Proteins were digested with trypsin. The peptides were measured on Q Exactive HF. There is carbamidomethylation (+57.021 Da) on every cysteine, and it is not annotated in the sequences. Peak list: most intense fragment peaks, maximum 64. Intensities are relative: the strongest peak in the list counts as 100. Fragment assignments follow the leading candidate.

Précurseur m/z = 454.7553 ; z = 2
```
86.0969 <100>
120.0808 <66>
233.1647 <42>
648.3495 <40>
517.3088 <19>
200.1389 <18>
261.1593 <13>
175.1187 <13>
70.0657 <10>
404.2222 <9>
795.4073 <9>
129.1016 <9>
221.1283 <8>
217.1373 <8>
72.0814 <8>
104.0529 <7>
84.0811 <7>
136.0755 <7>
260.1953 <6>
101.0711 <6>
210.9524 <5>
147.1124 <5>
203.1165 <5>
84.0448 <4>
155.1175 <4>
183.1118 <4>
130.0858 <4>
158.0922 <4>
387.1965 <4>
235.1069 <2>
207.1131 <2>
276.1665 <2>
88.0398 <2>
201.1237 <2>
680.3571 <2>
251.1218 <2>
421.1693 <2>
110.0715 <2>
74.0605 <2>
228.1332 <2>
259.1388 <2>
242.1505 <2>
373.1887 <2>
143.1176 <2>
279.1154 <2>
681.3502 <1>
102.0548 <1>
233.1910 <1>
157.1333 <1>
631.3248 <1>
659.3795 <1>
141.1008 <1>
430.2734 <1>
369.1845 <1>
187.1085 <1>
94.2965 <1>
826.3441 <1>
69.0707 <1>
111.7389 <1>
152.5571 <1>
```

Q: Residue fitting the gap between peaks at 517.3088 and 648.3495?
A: Here the gap is 131.0407, a match for methionine (M) with its residue mass of 131.0405.

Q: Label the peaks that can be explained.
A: 175.1187 y1+, 276.1665 y2+, 404.2222 y3+, 517.3088 y4+, 648.3495 y5+, 261.1593 b2+, 158.0922 y1-NH3+, 259.1388 y2-NH3+, 387.1965 y3-NH3+, 631.3248 y5-NH3+, 233.1647 a2+, 242.1505 int(LQ), 251.1218 int(FM-CO), 279.1154 int(FM), 373.1887 int(MLQ), 74.0605 Imm-T, 84.0448 Imm-Q-NH3, 86.0969 Imm-L/I, 101.0711 Imm-Q, 104.0529 Imm-M, 120.0808 Imm-F

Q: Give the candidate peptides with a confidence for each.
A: LFMLQTR - 99%

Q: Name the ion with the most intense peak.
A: The m/z 86.0969 peak is Imm-L/I, meaning the immonium ion of leucine or isoleucine.

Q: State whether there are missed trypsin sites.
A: No missed cleavages.

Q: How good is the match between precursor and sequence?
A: The mass error is +1.2 ppm, as the calculated m/z is 454.7548.